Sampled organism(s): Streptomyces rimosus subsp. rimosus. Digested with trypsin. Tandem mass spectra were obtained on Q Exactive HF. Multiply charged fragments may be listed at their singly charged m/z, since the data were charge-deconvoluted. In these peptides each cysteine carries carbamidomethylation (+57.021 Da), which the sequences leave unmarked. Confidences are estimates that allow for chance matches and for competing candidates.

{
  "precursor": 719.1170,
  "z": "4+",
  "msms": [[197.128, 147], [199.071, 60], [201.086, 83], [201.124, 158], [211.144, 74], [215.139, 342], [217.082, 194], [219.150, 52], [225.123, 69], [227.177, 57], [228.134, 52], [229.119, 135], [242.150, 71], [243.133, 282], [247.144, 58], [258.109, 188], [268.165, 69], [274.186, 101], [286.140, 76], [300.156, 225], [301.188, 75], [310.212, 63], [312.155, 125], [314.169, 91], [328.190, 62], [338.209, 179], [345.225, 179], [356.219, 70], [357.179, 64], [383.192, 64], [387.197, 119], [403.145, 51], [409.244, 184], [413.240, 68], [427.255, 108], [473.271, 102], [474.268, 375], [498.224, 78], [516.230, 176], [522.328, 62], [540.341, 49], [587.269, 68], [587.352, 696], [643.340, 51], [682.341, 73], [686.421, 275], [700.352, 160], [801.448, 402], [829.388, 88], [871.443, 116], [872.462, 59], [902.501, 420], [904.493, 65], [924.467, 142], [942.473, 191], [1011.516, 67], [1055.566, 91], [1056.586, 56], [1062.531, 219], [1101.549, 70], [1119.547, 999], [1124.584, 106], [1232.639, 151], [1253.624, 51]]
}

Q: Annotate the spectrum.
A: 274.186 is y2 +VR, 345.225 is y3 +A, 474.268 is y4 +E, 587.352 is y5 +L, 686.421 is y6 +V, 801.448 is y7 +D, 902.501 is y8 +T, 1062.531 is y9 +C, 1119.547 is y10 +G, 1232.639 is y11 +L, 243.133 is b2 +EL, 356.219 is b3 +L, 427.255 is b4 +A, 540.341 is b5 +L, 871.443 is b8 +DTD, 942.473 is b9 +A, 1055.566 is b10 +L, 1101.549 is y10-H2O, 643.340 is y12-H2O(2+), 225.123 is b2-H2O, 338.209 is b3-H2O, 409.244 is b4-H2O, 522.328 is b5-H2O, 924.467 is b9-H2O, 1124.584 is b11-H2O, 1253.624 is b12-H2O, 215.139 is a2, 199.071 is int. DT-H2O, 201.086 is int. EA, 201.124 is int. LS, 217.082 is int. DT, 227.177 is int. LL, 229.119 is int. LD, 242.150 is int. ALG, 258.109 is int. ADA, 300.156 is int. ALD, 314.169 is int. EIA, 328.190 is int. DVL, 357.179 is int. DALG, 403.145 is int. DTDA, 413.240 is int. LALD

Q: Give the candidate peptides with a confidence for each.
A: ELLALDTDALSEIADALGCTDVLEAVR [99%]

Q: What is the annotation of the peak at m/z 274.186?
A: Peak m/z 274.186 -> y2: the last 2 residues (VR), charge 1+.

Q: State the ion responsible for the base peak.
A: m/z: 1119.547 | Ion: y10 | Description: the last 10 residues (GCTDVLEAVR), charge 1+